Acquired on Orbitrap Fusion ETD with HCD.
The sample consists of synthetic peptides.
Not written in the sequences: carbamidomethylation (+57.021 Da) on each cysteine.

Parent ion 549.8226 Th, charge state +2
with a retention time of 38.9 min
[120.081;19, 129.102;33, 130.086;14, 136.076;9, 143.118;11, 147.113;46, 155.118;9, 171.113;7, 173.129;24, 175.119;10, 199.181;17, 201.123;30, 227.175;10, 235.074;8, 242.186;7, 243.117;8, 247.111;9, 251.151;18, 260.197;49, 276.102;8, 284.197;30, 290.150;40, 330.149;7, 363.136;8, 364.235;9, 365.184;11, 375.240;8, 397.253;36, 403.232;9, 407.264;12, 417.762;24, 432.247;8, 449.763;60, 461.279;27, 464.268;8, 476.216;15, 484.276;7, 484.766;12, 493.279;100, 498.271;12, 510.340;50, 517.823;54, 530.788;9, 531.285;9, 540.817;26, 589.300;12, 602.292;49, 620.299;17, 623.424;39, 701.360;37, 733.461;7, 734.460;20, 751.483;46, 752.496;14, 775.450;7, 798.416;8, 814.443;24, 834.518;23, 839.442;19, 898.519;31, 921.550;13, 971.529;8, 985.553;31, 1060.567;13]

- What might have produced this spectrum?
  LSM[+15.9949]QILHLK (confidence 99%)

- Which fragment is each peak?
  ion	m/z
y1-H2O	129.10
y1-NH3	130.09
y1	147.11
a2	173.13
internal IL-CO	199.18
b2	201.12
internal IL	227.18
internal SM[+15.9949]	235.07
y2-H2O	242.19
internal LH	251.15
y2	260.20
internal M[+15.9949]Q	276.10
b3-H2O	330.15
internal SM[+15.9949]Q	363.14
internal ILH	364.24
y3	397.25
y7-CH4SO++	417.76
y7++	449.76
y8-CH4SO++	461.28
b4	476.22
y8-H2O++	484.28
y8-NH3++	484.77
y8++	493.28
y4	510.34
precursor-CH4SO++	517.82
precursor-H2O++	540.82
b5	589.30
y5	623.42
y6-NH3	734.46
y6	751.48
y6 13C	752.50
b7-CH4SO	775.45
y7-CH4SO	834.52
b7	839.44
y7	898.52
y8-CH4SO	921.55
y8	985.55

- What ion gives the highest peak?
  m/z 493.279, ion y8++, the last 8 residues (SMQILHLK), charge 2+.